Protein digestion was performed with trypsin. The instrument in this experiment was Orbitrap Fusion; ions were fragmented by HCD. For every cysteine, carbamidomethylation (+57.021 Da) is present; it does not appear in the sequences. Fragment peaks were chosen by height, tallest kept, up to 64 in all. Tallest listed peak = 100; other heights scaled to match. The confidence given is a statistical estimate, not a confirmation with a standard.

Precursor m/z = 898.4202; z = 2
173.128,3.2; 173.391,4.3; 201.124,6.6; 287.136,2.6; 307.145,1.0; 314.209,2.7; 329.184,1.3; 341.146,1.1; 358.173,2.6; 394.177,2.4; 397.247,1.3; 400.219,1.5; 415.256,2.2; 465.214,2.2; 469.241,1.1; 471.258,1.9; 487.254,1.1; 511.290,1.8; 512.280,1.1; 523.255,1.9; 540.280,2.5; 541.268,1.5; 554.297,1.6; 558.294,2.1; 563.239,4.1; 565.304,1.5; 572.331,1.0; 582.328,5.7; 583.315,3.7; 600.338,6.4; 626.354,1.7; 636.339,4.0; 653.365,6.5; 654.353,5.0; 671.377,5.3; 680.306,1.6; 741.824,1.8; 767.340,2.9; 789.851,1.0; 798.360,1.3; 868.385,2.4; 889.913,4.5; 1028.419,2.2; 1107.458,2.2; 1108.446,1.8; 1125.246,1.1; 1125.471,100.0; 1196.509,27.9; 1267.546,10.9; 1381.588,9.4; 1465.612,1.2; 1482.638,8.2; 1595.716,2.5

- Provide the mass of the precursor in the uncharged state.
  In daltons, 1794.826, from (m/z − 1.00728) × 2.

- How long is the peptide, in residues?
  Number of residues: 17.

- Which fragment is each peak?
  y2 +CK = 307.145, y3 +S = 394.177, y4 +A = 465.214, y6 +SQ = 680.306, y7 +S = 767.340, y8 +T = 868.385, y9 +C = 1028.419, y10 +P = 1125.471, y10(2+) = 563.239, y11 +A = 1196.509, y12 +A = 1267.546, y13 +N = 1381.588, y14 +T = 1482.638, y14(2+) = 741.824, y15 +I = 1595.716, y15(2+) = 798.360, b2 +TV = 201.124, b3 +I = 314.209, b4 +T = 415.256, b6 +NA = 600.338, b7 +A = 671.377, y10-H2O = 1107.458, y10-NH3 = 1108.446, y14-NH3 = 1465.612, y15-NH3(2+) = 789.851, b4-H2O = 397.247, b5-H2O = 511.290, b6-H2O = 582.328, b6-NH3 = 583.315, b7-H2O = 653.365, b7-NH3 = 654.353, a2 = 173.128, prec-NH3(2+) = 889.913, internal TNA = 287.136, internal ITN = 329.184, internal TNAA = 358.173, internal ITNA = 400.219

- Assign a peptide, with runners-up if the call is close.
  TVITNAAPCTSSQASCK
Estimated probability: 99%

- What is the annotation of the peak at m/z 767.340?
  m/z 767.340 is assigned as y7, that is, the last 7 residues (SSQASCK), charge 1+.